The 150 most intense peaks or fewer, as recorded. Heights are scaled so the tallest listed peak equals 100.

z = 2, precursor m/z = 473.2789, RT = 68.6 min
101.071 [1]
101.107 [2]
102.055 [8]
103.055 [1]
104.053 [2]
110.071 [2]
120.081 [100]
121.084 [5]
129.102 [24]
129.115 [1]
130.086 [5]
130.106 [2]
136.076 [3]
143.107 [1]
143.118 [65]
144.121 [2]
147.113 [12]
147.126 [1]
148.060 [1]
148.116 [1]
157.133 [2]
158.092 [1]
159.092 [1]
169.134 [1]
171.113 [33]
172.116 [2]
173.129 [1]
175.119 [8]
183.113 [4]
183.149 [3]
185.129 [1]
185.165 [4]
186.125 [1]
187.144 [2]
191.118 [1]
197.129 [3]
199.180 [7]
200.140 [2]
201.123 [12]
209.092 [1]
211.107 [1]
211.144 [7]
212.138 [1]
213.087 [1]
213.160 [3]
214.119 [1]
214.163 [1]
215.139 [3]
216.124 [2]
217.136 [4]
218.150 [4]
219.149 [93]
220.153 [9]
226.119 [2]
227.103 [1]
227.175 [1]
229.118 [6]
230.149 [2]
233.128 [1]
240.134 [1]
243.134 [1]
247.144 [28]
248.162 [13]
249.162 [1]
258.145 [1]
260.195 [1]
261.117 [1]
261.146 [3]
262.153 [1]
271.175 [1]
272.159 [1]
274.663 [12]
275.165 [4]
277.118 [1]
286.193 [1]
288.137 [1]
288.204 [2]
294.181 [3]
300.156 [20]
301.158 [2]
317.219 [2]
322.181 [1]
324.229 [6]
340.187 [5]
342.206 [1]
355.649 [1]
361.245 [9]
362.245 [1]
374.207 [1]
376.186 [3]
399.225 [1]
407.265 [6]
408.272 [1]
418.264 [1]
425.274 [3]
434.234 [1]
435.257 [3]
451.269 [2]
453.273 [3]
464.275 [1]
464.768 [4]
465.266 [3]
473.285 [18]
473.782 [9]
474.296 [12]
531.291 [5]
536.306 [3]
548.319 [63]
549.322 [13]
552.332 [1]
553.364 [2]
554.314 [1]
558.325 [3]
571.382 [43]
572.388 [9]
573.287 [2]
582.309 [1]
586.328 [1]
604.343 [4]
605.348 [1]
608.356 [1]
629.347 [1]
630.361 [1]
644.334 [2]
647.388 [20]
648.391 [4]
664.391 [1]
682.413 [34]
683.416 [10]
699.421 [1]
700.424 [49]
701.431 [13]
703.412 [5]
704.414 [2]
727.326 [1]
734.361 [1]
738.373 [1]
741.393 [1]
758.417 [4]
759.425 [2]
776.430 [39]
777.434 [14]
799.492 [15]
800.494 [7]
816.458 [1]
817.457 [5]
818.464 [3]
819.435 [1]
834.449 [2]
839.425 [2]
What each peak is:
y1: 147.113
y2: 218.150
y3: 317.219
y4: 418.264
y5: 604.343
y6: 703.412
y7: 817.457
b5: 629.347
y1-H2O: 129.102
y1-NH3: 130.086
y2-H2O: 200.140
y2-NH3: 201.123
y5-H2O: 586.328
b2-NH3: 226.119
a1: 101.107
precursor-H2O(2+): 464.275
precursor-NH3(2+): 464.768
W immonium: 159.092
y1-H2O 13C: 130.106
y1 13C: 148.116
precursor-NH3(2+) 13C: 465.266
y5 13C: 605.348
y6 13C: 704.414
y7 13C: 818.464
Possible peptides: {"KNVWTVAK": "90%"}
PTMs: none
Share of listed intensity explained: 9%
Bonds covered: 7 of 7
Measured neutral mass: 944.543 Da
Residues the ladder does not order: none
Likely also present: FVEPLITK/2 at m/z 473.78, with b2 247.144, y2 248.162, y3 361.245, b3 376.186, y5 571.382, y6 700.424, y7 799.492

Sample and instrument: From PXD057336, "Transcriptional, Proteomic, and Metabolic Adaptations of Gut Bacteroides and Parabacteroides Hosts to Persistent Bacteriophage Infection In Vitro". The protease used was trypsin. Data were collected with HCD fragmentation on Orbitrap Exploris 480.